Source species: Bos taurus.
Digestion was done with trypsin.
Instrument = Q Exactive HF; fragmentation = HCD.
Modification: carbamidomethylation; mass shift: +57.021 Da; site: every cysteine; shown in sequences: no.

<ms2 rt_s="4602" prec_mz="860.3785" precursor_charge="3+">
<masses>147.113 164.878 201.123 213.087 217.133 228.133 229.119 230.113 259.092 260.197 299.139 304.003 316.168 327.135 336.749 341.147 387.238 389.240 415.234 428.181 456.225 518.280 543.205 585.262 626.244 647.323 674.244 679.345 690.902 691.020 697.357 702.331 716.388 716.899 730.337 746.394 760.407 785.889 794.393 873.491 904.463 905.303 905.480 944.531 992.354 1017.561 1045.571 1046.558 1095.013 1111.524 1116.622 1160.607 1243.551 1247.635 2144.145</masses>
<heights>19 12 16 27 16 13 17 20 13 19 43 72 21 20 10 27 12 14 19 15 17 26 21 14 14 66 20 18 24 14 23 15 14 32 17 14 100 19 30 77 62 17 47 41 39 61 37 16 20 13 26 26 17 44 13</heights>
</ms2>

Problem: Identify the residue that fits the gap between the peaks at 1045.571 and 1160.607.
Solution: Delta = 115.036; match: aspartate (D) (residue mass 115.027).

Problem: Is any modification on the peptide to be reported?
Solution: Yes, namely oxidation on M5.

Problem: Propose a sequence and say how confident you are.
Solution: YYAEM[Oxidation]CASPDQSDTALLEEELK
Chance of being right: 99%
Runners-up: none

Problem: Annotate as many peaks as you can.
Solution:
* 147.11 = y1
* 213.09 = internal PD
* 259.09 = internal EE
* 260.20 = y2
* 299.14 = a2
* 327.14 = b2
* 341.15 = internal PDQ
* 389.24 = y3
* 518.28 = y4
* 543.21 = internal PDQSD
* 647.32 = y5
* 674.24 = b5
* 679.35 = y12-H2O++
* 760.41 = y6
* 785.89 = y14-NH3++
* 794.39 = y14++
* 873.49 = y7
* 905.30 = b7
* 944.53 = y8
* 992.35 = b8
* 1045.57 = y9
* 1160.61 = y10
* 1247.64 = y11

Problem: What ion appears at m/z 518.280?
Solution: m/z 518.280 is due to y4, that is, the last 4 residues (EELK), charge 1+.